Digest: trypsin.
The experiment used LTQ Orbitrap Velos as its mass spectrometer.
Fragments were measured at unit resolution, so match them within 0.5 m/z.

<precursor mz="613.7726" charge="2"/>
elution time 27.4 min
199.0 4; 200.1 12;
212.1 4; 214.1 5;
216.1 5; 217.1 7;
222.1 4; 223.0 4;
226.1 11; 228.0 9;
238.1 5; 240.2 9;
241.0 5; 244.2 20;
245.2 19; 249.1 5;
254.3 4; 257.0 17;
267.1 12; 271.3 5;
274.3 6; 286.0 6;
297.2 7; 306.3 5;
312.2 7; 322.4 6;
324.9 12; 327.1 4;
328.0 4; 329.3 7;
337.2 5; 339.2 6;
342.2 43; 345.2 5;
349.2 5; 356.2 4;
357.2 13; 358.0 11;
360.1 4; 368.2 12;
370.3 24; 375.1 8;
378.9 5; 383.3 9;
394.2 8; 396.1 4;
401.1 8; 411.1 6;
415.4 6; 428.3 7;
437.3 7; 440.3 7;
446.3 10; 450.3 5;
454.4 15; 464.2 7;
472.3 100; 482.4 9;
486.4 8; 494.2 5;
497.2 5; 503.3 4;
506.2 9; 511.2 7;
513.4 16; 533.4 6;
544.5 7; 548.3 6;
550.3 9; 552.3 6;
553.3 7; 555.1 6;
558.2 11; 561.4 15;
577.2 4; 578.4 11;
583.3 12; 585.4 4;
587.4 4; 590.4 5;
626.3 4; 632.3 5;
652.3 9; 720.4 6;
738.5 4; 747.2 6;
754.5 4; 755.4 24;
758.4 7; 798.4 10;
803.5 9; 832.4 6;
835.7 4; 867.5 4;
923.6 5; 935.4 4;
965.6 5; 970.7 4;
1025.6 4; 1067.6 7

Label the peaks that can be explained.
375.1 [y3], 472.3 [y4], 738.5 [y6], 867.5 [y7], 360.1 [b3], 626.3 [b5], 755.4 [b6], 244.2 [y2-18], 454.4 [y4-18], 342.2 [b3-18], 217.1 [a2]

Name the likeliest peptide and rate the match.
1. DEDEHEPISR (high)